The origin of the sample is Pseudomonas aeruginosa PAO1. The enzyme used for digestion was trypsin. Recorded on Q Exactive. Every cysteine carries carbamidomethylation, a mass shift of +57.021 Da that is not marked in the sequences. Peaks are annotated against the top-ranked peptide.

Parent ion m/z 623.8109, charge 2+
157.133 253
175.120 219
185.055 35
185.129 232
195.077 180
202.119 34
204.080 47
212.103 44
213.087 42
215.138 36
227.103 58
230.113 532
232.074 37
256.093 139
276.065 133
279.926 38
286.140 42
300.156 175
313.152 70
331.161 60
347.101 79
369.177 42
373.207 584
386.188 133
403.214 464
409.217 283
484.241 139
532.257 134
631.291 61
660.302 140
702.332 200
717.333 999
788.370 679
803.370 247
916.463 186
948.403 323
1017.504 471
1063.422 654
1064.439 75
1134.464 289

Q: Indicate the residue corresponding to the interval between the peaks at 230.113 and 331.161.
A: Taking the difference yields 101.048, in agreement with threonine (T), residue mass 101.048.

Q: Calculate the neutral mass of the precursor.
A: Neutral mass = 2 × (m/z − 1.00728) = 1245.607 Da.

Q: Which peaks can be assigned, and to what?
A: 202.119 = a(2) | 212.103 = b(2)-H2O | 213.087 = b(2)-NH3 | 230.113 = b(2) | 313.152 = b(3)-H2O | 331.161 = b(3) | 373.207 = y(3) | 484.241 = y(4)-H2O | 631.291 = y(5) | 702.332 = y(6) | 803.370 = y(7) | 916.463 = y(8) | 1017.504 = y(9)

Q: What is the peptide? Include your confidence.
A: TQTLTAEEPEK (prob. 99%)
Probably mixed in: LADCAGQEPMR [z=2] - 175.120 = y(1) | 185.129 = b(2) | 300.156 = b(3) | 403.214 = y(3) | 532.257 = y(4) | 717.333 = y(6) | 788.370 = y(7) | 948.403 = y(8) | 1063.422 = y(9) | 1134.464 = y(10)